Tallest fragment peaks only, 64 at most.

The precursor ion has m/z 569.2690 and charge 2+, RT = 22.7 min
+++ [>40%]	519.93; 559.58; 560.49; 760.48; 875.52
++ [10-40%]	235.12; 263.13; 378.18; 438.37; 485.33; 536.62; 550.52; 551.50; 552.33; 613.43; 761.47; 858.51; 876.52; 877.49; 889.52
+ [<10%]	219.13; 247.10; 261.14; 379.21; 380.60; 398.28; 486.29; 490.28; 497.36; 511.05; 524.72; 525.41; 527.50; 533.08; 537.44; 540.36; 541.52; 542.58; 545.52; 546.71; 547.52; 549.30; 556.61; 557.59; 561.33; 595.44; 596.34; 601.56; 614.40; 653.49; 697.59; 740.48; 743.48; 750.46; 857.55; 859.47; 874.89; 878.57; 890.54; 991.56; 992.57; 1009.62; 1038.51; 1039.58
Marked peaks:
875.52 → y7
519.93 → y8 2+
760.48 → y6
438.37 → y7 2+
876.52 → y7 13C
235.12 → a2
485.33 → y4
378.18 → b3
761.47 → y6 13C
613.43 → y5
858.51 → y7-NH3
263.13 → b2
877.49 → b7
261.14 → y2
1038.51 → y8
596.34 → y5-NH3
991.56 → b8
497.36 → a4
878.57 → b7 13C
857.55 → y7-H2O
398.28 → y3
525.41 → b4
486.29 → y4 13C
740.48 → b6
1039.58 → y8 13C
614.40 → y5 13C
743.48 → y6-NH3
653.49 → b5
992.57 → b8 13C
595.44 → y5-H2O
379.21 → b3 13C
Rank 1: VYDFQSHNK
Conf.: firm, 99%
Lower-ranked matches: none
Modifications: none | Formula: C51H72N14O16 | Calculated monoisotopic mass: 1136.5251 Da | Mass error: -1.4 ppm | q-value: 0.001 | Source protein: MacB-like periplasmic core domain (SAMN02745229_00489, A0A1M5T4Y0) | Residues: 418-426 | Protein's organism: Butyrivibrio fibrisolvens

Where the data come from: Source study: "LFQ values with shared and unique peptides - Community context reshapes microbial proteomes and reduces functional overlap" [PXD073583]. Sample conditions: medium: YCFA medium. Proteins were digested with trypsin. Fragmentation: CID. Fragment m/z values are accurate only to about 0.5.